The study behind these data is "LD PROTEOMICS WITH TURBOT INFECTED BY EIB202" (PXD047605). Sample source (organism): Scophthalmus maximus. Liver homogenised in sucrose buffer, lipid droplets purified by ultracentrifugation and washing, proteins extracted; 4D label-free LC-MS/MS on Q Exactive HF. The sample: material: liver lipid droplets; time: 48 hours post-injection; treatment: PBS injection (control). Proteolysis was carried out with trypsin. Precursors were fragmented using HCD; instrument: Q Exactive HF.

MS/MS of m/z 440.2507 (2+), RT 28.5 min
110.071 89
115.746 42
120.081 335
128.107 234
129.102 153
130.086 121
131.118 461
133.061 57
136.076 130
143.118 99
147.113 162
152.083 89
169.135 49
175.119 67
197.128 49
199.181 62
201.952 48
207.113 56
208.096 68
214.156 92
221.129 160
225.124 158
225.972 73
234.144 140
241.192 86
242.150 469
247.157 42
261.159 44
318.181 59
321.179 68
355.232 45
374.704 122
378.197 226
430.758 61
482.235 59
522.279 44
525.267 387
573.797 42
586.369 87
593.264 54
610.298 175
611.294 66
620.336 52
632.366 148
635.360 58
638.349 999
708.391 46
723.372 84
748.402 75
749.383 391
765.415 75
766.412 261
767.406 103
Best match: LQLFGSSK - 99%
Precursor mass error: +0.8 ppm; Matched intensity: 59%; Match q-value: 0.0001; Order not fixed by the main ion series: none
Peaks accounted for:
| m/z | ion |
|---|---|
| 147.113 | y1 |
| 234.144 | y2 |
| 321.179 | y3 |
| 378.197 | y4 |
| 525.267 | y5 |
| 638.349 | y6 |
| 766.412 | y7 |
| 242.150 | b2 |
| 355.232 | b3 |
| 129.102 | y1-H2O |
| 130.086 | y1-NH3 |
| 620.336 | y6-H2O |
| 748.402 | y7-H2O |
| 749.383 | y7-NH3 |
| 374.704 | y7-H2O(2+) |
| 225.124 | b2-NH3 |
| 214.156 | a2 |
| 261.159 | internal LF |
| 318.181 | internal LFG |
| 120.081 | immonium F |